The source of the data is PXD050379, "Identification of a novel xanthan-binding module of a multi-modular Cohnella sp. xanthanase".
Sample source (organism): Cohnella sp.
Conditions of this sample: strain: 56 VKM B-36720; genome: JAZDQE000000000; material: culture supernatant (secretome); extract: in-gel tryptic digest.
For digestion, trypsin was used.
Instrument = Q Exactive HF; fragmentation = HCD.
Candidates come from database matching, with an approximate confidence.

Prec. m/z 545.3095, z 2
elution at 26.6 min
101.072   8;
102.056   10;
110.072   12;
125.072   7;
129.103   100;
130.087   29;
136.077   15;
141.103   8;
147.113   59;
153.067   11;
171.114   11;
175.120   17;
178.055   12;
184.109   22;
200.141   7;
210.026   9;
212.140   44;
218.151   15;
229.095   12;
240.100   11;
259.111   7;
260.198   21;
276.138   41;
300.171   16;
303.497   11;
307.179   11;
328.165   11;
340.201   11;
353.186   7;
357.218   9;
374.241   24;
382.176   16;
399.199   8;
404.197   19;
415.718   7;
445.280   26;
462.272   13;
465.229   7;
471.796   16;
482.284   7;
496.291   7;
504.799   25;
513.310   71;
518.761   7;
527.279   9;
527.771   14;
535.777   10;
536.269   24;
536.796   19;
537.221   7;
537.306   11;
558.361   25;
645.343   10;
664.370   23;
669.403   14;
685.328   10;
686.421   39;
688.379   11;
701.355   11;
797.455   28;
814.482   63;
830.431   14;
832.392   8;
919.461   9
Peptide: M(+15.99)KQQLANLK, 0.99
Precursor error: +3.0 ppm
Intensity explained: 60%
Cleavages seen: 8 of 8
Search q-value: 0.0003
Neutral mass: 1088.604 Da
Fragment assignments: 101.072: Imm-Q, 129.103: y1-H2O, 130.087: y1-NH3, 147.113: y1, 212.140: b2-CH4SO, 259.111: b2-NH3, 260.198: y2, 276.138: b2, 340.201: b3-CH4SO, 357.218: y3-NH3, 374.241: y3, 404.197: b3, 415.718: b7^2, 445.280: y4, 471.796: y8^2, 513.310: p-CH4SO^2, 536.796: p-NH3^2, 558.361: y5, 645.343: b5, 669.403: y6-NH3, 686.421: y6, 797.455: y7-NH3, 814.482: y7, 830.431: b7